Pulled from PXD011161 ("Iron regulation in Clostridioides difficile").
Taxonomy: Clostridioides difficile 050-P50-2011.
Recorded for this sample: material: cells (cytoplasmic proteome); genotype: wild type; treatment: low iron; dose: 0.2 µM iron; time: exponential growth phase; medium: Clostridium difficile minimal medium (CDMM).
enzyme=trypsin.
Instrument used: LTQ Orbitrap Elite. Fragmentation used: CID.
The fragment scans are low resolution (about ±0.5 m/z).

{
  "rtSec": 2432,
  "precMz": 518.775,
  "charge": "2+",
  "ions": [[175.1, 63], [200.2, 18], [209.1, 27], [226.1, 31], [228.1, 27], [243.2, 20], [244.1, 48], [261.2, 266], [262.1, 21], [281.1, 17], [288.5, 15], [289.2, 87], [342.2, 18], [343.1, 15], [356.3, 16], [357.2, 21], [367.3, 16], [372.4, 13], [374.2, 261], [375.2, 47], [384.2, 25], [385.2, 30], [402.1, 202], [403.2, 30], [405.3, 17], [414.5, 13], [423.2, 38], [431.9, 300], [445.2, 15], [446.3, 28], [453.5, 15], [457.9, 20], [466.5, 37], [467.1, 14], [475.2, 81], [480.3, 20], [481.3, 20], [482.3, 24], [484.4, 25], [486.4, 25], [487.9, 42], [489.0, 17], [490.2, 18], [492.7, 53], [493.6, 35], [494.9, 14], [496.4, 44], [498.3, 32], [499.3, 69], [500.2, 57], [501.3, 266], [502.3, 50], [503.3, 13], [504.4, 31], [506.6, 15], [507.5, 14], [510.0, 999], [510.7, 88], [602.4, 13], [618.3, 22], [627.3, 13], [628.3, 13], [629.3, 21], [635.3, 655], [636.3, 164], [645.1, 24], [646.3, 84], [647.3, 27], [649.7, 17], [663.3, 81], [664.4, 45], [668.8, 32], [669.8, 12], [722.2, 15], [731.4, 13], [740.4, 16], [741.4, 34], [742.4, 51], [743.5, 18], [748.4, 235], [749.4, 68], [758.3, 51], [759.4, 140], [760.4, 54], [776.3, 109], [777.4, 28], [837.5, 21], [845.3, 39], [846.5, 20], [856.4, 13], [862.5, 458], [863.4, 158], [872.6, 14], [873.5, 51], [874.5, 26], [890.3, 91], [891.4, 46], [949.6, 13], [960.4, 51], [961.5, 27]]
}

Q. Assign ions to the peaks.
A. 510.0 [precursor-H2O++]; 635.3 [y5]; 862.5 [y7]; 431.9 [y7++]; 261.2 [y2]; 374.2 [y3]; 748.4 [y6]; 402.1 [b4]; 636.3 [y5 M+1]; 863.4 [y7 M+1]; 759.4 [b7-NH3]; 776.3 [b7]; 890.3 [b8]; 289.2 [b3]; 646.3 [b6-NH3]; 663.3 [b6]; 475.2 [y8++]; 499.3 [b5-NH3]; 749.4 [y6 M+1]; 175.1 [b2]; 760.4 [b7-NH3 M+1]; 873.5 [b8-NH3]; 758.3 [b7-H2O]; 244.1 [y2-NH3]; 375.2 [y3 M+1]; 891.4 [b8 M+1]; 664.4 [b6 M+1]; 498.3 [b5-H2O]; 403.2 [b4 M+1]; 385.2 [b4-NH3]; 777.4 [b7 M+1]; 647.3 [b6-NH3 M+1]; 874.5 [b8-NH3 M+1]; 384.2 [b4-H2O]; 618.3 [y5-NH3]; 357.2 [y3-NH3]

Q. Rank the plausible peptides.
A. SSNLNFINK [very strong]

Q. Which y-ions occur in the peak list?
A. y2, y3, y5, y6, y7 and y8.

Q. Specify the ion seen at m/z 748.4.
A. m/z 748.4 corresponds to y6, i.e. the last 6 residues (LNFINK), charge 1+.